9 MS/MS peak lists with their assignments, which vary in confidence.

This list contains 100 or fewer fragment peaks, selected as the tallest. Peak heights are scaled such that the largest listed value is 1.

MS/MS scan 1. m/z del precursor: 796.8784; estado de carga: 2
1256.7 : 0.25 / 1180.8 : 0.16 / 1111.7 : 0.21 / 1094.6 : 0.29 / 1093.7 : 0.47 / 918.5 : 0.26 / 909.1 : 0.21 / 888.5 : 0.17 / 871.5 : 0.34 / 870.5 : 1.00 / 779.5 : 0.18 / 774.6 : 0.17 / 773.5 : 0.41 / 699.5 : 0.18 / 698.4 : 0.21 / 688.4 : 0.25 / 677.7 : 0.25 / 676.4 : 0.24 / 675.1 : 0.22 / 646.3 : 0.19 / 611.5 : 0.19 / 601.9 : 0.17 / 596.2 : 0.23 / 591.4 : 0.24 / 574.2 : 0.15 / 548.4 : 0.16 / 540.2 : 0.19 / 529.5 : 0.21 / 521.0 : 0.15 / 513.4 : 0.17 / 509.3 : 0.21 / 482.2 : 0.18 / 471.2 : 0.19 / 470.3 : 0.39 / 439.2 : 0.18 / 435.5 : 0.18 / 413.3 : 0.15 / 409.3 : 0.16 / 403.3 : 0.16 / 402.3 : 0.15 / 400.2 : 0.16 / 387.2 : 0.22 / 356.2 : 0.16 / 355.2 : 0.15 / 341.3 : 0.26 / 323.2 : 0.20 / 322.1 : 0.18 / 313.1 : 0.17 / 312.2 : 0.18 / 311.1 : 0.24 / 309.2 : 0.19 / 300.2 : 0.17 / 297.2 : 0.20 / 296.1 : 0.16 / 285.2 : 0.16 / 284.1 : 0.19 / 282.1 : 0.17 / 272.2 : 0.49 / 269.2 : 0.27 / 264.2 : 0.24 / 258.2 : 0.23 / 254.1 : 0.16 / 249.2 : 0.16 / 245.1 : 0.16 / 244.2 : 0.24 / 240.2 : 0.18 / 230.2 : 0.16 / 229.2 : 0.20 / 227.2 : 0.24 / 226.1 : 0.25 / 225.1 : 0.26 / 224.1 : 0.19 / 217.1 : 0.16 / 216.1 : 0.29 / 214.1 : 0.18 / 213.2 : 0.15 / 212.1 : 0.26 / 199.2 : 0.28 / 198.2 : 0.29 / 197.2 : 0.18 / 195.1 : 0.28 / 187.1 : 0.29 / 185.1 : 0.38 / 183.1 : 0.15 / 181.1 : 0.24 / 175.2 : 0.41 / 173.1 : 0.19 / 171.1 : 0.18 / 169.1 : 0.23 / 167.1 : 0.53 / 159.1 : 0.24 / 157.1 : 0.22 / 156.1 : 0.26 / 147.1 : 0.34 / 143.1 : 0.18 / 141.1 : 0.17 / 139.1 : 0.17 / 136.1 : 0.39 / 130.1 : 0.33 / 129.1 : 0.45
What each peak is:
| m/z | ion |
|---|---|
| 175.2 | y1 |
| 272.2 | y2 |
| 400.2 | y3 |
| 513.4 | y4 |
| 676.4 | y5 |
| 773.5 | y6 |
| 870.5 | y7 |
| 129.1 | b2 |
| 216.1 | b3 |
| 402.3 | b5 |
| 470.3 | y8-H3PO4^2 |
| 1093.7 | y10-H3PO4 |
| 198.2 | b3-H2O |
| 297.2 | b4-H2O |
| 136.1 | Imm-Y |
| 774.6 | y6 13C |
| 871.5 | y7 13C |
Ranked matches:
1) AGSVSPGS(+79.97)PPYLQPR 0.90
2) AGSVS(+79.97)PGSPPYLQPR 0.10
PTMs: phosphorylation on S8 | Formula: C67H106N19O24P | Theoretical neutral mass: 1591.7396 Da | Precursor mass error: +1.7 ppm | Share of listed intensity explained: 26% | Bond coverage: 10 of 14

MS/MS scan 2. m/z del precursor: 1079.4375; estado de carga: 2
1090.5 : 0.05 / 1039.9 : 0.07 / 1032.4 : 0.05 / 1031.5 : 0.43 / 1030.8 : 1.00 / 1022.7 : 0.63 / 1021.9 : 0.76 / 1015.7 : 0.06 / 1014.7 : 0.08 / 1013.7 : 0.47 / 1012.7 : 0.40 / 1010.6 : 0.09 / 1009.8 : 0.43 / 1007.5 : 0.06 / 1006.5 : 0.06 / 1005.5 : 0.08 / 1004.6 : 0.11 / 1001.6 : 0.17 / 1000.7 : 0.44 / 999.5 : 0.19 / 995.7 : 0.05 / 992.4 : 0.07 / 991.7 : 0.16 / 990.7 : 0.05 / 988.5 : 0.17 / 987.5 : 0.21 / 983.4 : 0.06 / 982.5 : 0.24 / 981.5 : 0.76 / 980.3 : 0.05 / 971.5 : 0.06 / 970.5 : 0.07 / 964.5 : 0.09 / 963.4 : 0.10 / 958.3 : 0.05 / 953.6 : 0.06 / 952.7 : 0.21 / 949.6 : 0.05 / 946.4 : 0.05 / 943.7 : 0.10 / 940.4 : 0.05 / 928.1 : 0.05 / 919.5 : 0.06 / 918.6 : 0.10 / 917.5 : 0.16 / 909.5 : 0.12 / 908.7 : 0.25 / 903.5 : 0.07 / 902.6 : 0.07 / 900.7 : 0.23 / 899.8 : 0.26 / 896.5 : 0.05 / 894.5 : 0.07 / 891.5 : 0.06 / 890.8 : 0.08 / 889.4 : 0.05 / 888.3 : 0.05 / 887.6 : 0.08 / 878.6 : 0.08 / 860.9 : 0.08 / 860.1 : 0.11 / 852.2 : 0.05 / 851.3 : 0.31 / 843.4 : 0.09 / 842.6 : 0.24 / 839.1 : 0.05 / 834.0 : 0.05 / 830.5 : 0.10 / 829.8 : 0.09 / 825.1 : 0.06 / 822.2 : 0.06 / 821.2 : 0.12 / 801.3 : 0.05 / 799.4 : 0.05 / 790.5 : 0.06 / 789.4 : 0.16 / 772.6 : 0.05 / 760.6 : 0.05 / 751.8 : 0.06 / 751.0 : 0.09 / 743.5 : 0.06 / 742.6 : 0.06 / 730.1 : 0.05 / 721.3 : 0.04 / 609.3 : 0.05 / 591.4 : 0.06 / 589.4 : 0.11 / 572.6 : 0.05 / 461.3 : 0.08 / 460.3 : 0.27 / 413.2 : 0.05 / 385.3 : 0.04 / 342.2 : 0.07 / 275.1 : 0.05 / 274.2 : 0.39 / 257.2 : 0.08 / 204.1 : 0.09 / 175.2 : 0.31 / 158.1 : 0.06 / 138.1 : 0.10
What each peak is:
| m/z | ion |
|---|---|
| 175.2 | y1 |
| 274.2 | y2 |
| 460.3 | y4 |
| 589.4 | y5 |
| 789.4 | y7 |
| 158.1 | y1-NH3 |
| 257.2 | y2-NH3 |
| 385.3 | y3-H2O |
| 987.5 | y9-H2O |
| 751.0 | y14-H3PO4^2 |
| 851.3 | y16-H3PO4^2 |
| 908.7 | y17-H3PO4^2 |
| 342.2 | b3-H2O |
| 413.2 | b4-H2O |
| 980.3 | b9-NH3 |
| 943.7 | b18-H3PO4^2 |
| 1030.8 | precursor-H3PO4^2 |
| 461.3 | y4 13C |
| 790.5 | y7 13C |
| 988.5 | y9-H2O 13C |
Ranked matches:
1) EDDAES(+79.97)GGRRSEAEEGEVR 0.60
2) EDDAESGGRRS(+79.97)EAEEGEVR 0.40

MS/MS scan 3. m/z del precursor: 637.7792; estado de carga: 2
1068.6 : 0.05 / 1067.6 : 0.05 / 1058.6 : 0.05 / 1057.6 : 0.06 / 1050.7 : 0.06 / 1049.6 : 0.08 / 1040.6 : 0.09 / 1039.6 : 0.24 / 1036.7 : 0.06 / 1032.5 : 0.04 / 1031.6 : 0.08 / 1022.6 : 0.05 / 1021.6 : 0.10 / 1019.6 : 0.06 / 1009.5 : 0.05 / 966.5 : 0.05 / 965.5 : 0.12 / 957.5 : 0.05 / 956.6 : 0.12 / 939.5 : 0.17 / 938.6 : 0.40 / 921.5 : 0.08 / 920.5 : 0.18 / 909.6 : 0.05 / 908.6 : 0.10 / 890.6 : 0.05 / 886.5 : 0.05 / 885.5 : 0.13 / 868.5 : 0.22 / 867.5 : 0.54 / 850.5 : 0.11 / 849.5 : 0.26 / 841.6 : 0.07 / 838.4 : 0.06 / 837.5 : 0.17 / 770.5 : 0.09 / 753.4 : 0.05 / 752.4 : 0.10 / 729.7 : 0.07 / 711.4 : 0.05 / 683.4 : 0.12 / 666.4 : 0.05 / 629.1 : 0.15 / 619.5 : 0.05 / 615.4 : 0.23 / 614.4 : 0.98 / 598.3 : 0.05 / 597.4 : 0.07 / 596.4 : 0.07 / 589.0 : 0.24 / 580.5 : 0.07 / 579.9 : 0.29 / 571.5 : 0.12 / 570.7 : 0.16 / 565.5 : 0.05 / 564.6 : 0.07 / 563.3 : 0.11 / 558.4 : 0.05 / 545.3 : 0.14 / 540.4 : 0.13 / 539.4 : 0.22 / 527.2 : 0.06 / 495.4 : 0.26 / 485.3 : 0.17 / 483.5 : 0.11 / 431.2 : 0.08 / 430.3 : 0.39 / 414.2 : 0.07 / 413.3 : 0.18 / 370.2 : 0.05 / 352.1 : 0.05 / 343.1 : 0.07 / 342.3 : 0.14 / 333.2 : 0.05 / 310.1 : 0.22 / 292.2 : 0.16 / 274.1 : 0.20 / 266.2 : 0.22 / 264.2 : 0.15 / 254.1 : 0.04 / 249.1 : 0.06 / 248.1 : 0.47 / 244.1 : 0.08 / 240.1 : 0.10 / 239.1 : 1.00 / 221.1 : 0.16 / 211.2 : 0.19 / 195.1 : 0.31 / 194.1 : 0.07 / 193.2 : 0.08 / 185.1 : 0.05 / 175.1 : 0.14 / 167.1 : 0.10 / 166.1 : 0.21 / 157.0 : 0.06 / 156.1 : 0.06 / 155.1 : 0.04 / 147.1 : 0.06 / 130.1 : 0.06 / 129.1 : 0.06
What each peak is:
| m/z | ion |
|---|---|
| 175.1 | y1 |
| 333.2 | y3 |
| 430.3 | y4 |
| 614.4 | y6 |
| 965.5 | y9 |
| 483.5 | y9^2 |
| 239.1 | b2 |
| 310.1 | b3 |
| 157.0 | y1-H2O |
| 413.3 | y4-NH3 |
| 596.4 | y6-H2O |
| 683.4 | y7-H3PO4 |
| 342.3 | y7-H3PO4^2 |
| 770.5 | y8-H3PO4 |
| 867.5 | y9-H3PO4 |
| 938.6 | y10-H3PO4 |
| 1039.6 | y11-H3PO4 |
| 221.1 | b2-H2O |
| 292.2 | b3-H2O |
| 563.3 | b6-H3PO4 |
| 211.2 | a2 |
| 589.0 | precursor-H3PO4^2 |
| 414.2 | y4-NH3 13C |
| 431.2 | y4 13C |
| 615.4 | y6 13C |
| 939.5 | y10-H3PO4 13C |
| 966.5 | y9 13C |
| 1040.6 | y11-H3PO4 13C |
Ranked matches:
1) HTAPSS(+79.97)PSPGTR 0.85
2) HTAPS(+79.97)SPSPGTR 0.05
3) HTAPSSPS(+79.97)PGTR 0.05
PTMs: phosphorylation on S6 | Formula: C49H80N17O21P | Theoretical neutral mass: 1273.5452 Da | Precursor mass error: -1.1 ppm | Share of listed intensity explained: 46% | Bond coverage: 6 of 11

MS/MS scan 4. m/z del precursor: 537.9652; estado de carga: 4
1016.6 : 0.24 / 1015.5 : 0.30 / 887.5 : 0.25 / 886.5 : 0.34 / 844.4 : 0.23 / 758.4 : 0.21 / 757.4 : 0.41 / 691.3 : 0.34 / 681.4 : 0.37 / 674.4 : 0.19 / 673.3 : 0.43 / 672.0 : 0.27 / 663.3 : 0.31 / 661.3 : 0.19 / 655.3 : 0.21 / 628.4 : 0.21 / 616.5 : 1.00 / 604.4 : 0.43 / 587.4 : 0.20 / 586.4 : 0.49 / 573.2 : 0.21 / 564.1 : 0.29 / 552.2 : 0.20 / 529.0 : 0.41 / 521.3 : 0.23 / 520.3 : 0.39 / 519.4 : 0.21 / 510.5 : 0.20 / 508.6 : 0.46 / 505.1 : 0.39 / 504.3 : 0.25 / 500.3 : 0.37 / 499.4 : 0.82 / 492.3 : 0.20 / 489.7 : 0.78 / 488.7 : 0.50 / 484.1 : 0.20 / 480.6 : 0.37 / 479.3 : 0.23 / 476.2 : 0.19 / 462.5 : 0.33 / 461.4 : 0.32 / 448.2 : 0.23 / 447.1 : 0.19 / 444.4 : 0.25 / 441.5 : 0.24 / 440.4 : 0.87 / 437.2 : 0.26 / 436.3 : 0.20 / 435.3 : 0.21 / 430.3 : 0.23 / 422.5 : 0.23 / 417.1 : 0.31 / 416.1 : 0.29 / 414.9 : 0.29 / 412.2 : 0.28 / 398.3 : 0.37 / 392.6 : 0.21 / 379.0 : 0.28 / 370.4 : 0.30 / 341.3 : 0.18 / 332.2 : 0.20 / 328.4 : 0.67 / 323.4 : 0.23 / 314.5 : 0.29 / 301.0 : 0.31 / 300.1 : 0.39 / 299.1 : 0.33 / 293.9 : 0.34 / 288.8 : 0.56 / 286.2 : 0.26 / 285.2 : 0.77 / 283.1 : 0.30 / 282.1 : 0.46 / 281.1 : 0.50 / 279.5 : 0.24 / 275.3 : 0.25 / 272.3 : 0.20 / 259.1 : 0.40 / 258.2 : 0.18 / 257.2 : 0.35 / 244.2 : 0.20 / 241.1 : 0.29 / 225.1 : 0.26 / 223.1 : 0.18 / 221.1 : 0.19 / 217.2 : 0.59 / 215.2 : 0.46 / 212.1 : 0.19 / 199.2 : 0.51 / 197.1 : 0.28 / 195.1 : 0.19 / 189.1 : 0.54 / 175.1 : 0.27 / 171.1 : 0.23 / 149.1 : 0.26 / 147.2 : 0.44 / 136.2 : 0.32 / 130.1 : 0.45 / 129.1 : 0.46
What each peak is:
| m/z | ion |
|---|---|
| 147.2 | y1 |
| 275.3 | y2 |
| 412.2 | y3 |
| 499.4 | y4 |
| 628.4 | y5 |
| 757.4 | y6 |
| 886.5 | y7 |
| 1015.5 | y8 |
| 508.6 | y8^2 |
| 616.5 | y10^2 |
| 285.2 | b2 |
| 448.2 | b3 |
| 129.1 | y1-H2O |
| 691.3 | b6-H3PO4 |
| 257.2 | a2 or y2-H2O |
| 136.2 | Imm-Y |
| 500.3 | y4 13C |
| 758.4 | y6 13C |
| 887.5 | y7 13C |
| 1016.6 | y8 13C |
Ranked matches:
1) HFYS(+79.97)SSESEEEEESHKK 0.60
2) HFYSS(+79.97)SESEEEEESHKK 0.20
3) HFYSSS(+79.97)ESEEEEESHKK 0.15

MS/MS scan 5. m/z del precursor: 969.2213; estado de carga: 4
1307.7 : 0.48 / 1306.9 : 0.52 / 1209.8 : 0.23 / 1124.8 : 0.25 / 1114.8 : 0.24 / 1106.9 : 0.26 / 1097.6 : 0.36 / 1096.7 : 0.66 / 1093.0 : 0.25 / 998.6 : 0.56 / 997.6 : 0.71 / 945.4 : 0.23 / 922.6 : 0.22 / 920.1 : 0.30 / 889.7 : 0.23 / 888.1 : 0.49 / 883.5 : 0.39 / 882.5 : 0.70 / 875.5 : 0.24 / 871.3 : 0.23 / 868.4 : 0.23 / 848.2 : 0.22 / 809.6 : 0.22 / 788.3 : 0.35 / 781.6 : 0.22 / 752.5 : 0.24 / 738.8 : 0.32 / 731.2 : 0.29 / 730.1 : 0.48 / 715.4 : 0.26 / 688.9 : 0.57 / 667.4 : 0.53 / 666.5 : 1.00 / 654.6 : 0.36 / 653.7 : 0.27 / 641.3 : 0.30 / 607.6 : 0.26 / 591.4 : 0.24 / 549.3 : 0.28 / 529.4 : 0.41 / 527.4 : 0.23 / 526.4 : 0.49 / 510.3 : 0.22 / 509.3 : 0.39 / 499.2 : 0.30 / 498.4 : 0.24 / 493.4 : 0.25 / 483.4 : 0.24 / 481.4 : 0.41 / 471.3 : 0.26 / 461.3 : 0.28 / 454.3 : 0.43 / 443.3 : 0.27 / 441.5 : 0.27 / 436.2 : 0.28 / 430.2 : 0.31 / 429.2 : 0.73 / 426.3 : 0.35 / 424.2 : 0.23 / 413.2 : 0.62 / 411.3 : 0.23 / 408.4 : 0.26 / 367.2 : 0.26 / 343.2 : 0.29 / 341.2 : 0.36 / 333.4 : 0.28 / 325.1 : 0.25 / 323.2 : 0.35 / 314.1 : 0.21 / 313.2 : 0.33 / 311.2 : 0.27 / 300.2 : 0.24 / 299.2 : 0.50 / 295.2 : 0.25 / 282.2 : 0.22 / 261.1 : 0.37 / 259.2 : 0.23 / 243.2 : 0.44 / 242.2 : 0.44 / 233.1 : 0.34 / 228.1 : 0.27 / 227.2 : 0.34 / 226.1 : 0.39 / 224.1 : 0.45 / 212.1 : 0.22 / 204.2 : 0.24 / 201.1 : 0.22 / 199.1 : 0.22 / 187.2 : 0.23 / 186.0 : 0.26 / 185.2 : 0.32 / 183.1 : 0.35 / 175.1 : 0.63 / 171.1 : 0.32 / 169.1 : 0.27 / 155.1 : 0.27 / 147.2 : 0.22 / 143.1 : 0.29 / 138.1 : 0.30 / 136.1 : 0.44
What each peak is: no assignments
Ranked matches: no peptide assigned

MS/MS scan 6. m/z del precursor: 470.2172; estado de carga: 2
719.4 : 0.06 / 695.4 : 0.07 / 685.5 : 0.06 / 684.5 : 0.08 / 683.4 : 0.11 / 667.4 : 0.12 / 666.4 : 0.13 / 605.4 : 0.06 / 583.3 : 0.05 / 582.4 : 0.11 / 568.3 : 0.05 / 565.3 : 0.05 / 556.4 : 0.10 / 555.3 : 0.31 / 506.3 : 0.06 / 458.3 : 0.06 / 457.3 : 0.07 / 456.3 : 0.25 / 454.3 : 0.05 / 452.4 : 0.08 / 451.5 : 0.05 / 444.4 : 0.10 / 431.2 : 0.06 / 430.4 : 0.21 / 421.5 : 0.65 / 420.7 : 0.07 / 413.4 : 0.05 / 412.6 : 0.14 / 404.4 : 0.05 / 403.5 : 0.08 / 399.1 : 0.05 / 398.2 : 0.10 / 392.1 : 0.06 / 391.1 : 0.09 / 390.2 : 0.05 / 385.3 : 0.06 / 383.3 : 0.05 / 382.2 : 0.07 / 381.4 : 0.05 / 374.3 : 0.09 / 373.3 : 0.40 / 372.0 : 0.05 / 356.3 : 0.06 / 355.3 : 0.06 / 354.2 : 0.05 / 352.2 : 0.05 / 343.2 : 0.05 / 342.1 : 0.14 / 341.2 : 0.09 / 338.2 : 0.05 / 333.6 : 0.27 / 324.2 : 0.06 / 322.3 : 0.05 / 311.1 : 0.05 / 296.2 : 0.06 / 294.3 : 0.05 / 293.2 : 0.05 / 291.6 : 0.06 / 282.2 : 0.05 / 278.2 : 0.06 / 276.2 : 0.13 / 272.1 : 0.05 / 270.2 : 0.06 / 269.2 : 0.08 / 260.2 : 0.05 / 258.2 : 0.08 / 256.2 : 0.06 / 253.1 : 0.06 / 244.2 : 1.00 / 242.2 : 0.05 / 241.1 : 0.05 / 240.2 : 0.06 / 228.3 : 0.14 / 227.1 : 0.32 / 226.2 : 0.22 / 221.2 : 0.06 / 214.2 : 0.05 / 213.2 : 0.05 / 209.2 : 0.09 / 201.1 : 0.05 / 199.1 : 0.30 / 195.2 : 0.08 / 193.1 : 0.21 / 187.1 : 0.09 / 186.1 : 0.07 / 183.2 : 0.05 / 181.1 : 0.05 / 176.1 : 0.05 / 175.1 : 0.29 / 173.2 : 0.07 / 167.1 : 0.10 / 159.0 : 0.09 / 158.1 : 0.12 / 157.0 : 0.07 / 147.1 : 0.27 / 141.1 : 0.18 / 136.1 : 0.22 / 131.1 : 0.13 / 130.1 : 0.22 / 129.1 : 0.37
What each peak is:
| m/z | ion |
|---|---|
| 175.1 | y1 |
| 276.2 | y2 |
| 373.3 | y3 |
| 158.1 | y1-NH3 |
| 258.2 | y2-H2O |
| 456.3 | y4-H3PO4 |
| 555.3 | y5-H3PO4 |
| 683.4 | y6-H3PO4 |
| 141.1 | b2-H2O |
| 269.2 | b3-H2O |
| 421.5 | precursor-H3PO4^2 |
| 374.3 | y3 13C |
| 457.3 | y4-H3PO4 13C |
| 556.4 | y5-H3PO4 13C |
Ranked matches:
1) GTQVT(+79.97)PTR 0.98
PTMs: phosphorylation on T5 | Formula: C35H63N12O16P | Theoretical neutral mass: 938.4223 Da | Precursor mass error: -2.6 ppm | Share of listed intensity explained: 25% | Bond coverage: 3 of 7

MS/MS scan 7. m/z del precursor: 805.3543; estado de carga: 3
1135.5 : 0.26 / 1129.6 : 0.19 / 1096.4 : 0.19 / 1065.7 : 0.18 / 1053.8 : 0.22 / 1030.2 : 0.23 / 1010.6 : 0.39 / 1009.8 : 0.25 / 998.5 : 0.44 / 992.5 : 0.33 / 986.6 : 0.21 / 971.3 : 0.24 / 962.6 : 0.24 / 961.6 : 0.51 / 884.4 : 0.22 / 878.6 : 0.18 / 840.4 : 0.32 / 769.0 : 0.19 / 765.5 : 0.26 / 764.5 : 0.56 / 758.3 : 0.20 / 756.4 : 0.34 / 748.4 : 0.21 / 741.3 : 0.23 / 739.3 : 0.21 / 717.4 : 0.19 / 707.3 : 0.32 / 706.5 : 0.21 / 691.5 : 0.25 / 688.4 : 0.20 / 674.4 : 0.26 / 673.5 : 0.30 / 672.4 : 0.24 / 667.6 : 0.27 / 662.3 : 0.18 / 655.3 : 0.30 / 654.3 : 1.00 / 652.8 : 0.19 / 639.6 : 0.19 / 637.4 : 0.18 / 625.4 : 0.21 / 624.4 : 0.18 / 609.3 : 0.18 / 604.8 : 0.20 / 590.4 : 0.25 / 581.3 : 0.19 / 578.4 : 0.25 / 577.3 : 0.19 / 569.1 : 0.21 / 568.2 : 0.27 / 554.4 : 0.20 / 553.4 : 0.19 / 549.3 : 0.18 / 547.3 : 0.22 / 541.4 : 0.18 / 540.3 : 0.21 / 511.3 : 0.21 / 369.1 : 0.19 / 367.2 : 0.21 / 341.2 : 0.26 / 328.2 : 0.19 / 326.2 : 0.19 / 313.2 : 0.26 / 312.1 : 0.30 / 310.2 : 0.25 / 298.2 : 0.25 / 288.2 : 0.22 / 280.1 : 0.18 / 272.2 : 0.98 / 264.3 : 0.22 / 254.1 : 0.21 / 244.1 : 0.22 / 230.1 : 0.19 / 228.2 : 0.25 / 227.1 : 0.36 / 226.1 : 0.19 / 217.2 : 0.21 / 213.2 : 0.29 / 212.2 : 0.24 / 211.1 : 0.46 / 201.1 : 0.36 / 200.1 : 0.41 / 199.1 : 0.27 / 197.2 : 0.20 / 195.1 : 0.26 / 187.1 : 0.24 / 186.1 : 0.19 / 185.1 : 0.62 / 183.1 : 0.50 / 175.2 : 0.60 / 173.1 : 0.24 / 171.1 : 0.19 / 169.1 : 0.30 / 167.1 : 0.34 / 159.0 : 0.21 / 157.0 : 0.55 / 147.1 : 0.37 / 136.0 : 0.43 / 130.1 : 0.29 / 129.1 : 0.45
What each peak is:
| m/z | ion |
|---|---|
| 175.2 | y1 |
| 272.2 | y2 |
| 568.2 | y4 |
| 655.3 | y5 |
| 1096.4 | y9 |
| 1010.6 | y17^2 |
| 211.1 | b2 |
| 298.2 | b3 |
| 707.3 | b7 |
| 688.4 | b13^2 |
| 157.0 | y1-H2O |
| 341.2 | y3-H3PO4 |
| 654.3 | y6-H3PO4 |
| 840.4 | y7-H3PO4 |
| 998.5 | y9-H3PO4 |
| 1135.5 | y10-H3PO4 |
| 280.1 | b3-H2O |
| 183.1 | a2 |
| 367.2 | a4 |
| 961.6 | y17-H3PO4^2 or y16^2 |
| 159.0 | Imm-W |
Ranked matches:
1) LPSPPNTVDMEHGTWPSES(+79.97)PR 0.90
2) LPSPPNTVDMEHGTWPS(+79.97)ESPR 0.10
PTMs: phosphorylation on S19 | Formula: C101H153N28O37PS | Theoretical neutral mass: 2413.0410 Da | Precursor mass error: +0.0 ppm | Share of listed intensity explained: 30% | Bond coverage: 10 of 20

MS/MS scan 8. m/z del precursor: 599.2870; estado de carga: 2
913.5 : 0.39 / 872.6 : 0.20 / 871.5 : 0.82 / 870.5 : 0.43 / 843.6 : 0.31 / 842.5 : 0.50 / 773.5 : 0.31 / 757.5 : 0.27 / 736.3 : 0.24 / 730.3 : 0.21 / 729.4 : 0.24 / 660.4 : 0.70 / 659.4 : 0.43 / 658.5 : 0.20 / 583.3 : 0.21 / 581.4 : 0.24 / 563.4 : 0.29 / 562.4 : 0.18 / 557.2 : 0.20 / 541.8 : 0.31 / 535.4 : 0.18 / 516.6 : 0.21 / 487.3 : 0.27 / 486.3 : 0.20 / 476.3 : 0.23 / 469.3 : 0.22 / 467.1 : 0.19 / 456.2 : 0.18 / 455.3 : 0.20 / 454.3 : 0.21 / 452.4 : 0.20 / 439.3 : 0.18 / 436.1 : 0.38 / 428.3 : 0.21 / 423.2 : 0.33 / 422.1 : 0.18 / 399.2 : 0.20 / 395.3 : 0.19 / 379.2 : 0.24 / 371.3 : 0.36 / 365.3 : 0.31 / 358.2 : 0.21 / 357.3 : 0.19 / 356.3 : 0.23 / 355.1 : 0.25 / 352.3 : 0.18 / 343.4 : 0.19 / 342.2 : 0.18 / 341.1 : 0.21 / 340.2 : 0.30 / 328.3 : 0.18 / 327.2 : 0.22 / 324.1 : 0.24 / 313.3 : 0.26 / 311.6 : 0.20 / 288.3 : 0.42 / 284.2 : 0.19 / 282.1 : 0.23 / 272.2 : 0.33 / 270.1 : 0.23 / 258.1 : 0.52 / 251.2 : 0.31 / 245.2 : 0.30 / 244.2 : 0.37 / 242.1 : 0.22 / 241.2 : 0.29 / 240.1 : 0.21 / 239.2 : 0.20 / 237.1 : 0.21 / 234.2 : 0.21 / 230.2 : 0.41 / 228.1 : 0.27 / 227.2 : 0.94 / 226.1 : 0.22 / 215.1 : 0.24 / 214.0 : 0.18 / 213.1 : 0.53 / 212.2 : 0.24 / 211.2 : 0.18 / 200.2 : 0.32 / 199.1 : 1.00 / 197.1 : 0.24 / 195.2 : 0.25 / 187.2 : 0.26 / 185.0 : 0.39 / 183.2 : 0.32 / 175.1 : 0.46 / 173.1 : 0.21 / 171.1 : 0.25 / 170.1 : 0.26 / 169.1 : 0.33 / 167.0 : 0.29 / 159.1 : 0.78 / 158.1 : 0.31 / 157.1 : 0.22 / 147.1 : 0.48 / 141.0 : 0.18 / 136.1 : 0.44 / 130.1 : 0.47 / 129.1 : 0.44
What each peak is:
| m/z | ion |
|---|---|
| 175.1 | y1 |
| 288.3 | y2 |
| 476.3 | y4 |
| 563.4 | y5 |
| 660.4 | y6 |
| 258.1 | b2 |
| 371.3 | b3 |
| 157.1 | y1-H2O |
| 729.4 | y7-H3PO4 |
| 365.3 | y7-H3PO4^2 |
| 842.5 | y8-H3PO4 |
| 913.5 | y9-H3PO4 |
| 240.1 | b2-H2O |
| 230.2 | a2 |
| 843.6 | y8-H3PO4 13C |
Ranked matches:
1) WALS(+79.97)PSSTLR 0.99
PTMs: phosphorylation on S4 | Formula: C50H81N14O18P | Theoretical neutral mass: 1196.5591 Da | Precursor mass error: +0.3 ppm | Share of listed intensity explained: 19% | Bond coverage: 7 of 9

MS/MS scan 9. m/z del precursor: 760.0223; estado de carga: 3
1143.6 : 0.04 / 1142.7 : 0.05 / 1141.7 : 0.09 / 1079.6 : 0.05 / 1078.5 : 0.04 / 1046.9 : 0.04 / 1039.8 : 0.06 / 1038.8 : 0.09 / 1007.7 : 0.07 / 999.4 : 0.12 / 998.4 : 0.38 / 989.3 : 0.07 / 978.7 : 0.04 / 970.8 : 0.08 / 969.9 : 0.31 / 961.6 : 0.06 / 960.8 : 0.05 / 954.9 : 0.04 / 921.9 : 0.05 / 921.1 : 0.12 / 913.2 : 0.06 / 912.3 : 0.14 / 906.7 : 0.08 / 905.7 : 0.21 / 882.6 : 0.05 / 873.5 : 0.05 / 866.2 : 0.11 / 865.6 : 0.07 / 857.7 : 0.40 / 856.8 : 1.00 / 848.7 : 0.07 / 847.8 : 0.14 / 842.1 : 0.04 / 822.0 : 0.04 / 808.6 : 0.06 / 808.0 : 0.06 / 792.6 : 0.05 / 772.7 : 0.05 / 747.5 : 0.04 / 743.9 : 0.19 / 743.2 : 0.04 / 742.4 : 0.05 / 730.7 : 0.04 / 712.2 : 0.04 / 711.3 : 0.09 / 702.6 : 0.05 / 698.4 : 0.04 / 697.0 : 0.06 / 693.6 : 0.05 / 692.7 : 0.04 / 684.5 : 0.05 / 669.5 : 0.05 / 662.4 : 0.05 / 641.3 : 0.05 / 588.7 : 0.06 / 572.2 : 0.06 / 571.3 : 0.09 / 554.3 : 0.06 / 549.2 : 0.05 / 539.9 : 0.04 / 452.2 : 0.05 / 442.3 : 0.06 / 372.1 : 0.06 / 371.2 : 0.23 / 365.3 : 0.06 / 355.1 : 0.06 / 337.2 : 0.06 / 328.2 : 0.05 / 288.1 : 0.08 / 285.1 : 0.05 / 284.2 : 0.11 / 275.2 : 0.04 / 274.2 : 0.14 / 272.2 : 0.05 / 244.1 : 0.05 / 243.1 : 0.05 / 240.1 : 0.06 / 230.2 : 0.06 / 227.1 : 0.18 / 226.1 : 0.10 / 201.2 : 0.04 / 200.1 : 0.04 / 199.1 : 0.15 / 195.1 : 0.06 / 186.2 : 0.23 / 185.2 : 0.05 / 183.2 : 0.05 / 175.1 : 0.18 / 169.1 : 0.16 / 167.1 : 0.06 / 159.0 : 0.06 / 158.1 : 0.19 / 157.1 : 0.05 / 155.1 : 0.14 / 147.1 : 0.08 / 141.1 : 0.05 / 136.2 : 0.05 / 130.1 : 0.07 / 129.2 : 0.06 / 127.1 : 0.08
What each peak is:
| m/z | ion |
|---|---|
| 175.1 | y1 |
| 274.2 | y2 |
| 371.2 | y3 |
| 969.9 | y17^2 |
| 186.2 | b2 |
| 243.1 | b3 |
| 747.5 | y7-H3PO4 |
| 1141.7 | y11-H3PO4 |
| 921.1 | y17-H3PO4^2 |
| 998.4 | y19-H3PO4^2 |
| 169.1 | b2-NH3 |
| 226.1 | b3-NH3 |
| 158.1 | a2 or y1-NH3 |
| 856.8 | y15^2 or y16-H3PO4^2 |
| 905.7 | y16^2 or b18-H3PO4^2 |
| 136.2 | Imm-Y |
| 372.1 | y3 13C |
Ranked matches:
1) NAGPEPETSRPSPLGSYS(+79.97)PVR 0.85
2) NAGPEPETSRPSPLGS(+79.97)YSPVR 0.10
PTMs: phosphorylation on S18 | Formula: C94H149N28O36P | Theoretical neutral mass: 2277.0427 Da | Precursor mass error: +1.0 ppm | Share of listed intensity explained: 38% | Bond coverage: 6 of 20

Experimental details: The sample was prepared from Mus musculus. Measured on Orbitrap Fusion Lumos. Fragments were measured at unit resolution, so match them within 0.5 m/z.